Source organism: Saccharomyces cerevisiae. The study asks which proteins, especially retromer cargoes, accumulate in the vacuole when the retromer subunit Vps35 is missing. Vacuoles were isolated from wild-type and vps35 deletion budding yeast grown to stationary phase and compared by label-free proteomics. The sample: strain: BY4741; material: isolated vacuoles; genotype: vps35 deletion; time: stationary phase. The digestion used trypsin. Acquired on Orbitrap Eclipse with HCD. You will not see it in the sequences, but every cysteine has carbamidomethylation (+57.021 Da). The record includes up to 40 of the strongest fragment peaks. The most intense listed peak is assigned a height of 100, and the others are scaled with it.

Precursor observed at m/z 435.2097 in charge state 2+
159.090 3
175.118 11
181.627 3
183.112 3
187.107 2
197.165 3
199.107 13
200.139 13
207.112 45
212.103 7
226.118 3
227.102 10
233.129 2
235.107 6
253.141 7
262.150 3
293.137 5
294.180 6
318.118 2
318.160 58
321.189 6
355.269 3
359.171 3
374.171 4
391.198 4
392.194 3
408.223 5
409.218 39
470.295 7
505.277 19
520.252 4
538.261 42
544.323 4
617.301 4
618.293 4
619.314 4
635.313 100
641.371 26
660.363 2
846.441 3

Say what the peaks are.
y1 (175.118), y2 (262.150), y3 (409.218), y4 (538.261), y5 (635.313), y5++ (318.160), b2 (235.107), y3-NH3 (392.194), y4-H2O (520.252), y5-H2O (617.301), y5-NH3 (618.293), a2 (207.112), PE-CO internal (199.107), PE internal (227.102), PEF internal (374.171)

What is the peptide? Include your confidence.
1. AYPEFSR (prob. 99%)

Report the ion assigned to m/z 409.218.
m/z 409.218 is labelled y3, which refers to the last 3 residues (FSR), charge 1+.

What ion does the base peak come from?
You are looking at y5 at m/z 635.313, which corresponds to the last 5 residues (PEFSR), charge 1+.